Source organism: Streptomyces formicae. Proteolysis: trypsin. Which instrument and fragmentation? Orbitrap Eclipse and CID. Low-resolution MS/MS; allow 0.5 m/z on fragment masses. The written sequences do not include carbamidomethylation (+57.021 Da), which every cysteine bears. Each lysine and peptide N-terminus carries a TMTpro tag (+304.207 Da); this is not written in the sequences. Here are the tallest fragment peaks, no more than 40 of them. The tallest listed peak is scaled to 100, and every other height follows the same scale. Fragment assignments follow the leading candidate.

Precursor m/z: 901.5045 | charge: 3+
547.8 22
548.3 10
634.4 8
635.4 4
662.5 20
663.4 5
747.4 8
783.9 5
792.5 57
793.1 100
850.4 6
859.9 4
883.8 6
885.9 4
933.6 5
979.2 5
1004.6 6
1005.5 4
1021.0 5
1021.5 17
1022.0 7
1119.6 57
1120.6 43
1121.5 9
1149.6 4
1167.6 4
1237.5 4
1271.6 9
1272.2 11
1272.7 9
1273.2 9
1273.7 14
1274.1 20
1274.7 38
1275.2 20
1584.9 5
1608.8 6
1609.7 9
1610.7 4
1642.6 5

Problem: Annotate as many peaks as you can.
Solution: [(547.8, "y4++"), (792.5, "y9++"), (634.4, "b3+"), (933.6, "b5+"), (1004.6, "b6+"), (1119.6, "b7+"), (1608.8, "b12+"), (1021.5, "b13++"), (548.3, "y2-NH3+"), (662.5, "y3+ or y7++"), (747.4, "b4+ or b11++"), (635.4, "b3+ iso1"), (1005.5, "b6+ iso1"), (1120.6, "b7+ iso1")]

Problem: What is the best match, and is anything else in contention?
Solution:
1) TVEIWADPYGGDKPNK: near certain, 99%

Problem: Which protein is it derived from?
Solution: Ig-like domain repeat protein (KY5_3740, A0A291QB17), residues 483 to 498.

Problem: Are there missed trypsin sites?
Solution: Zero.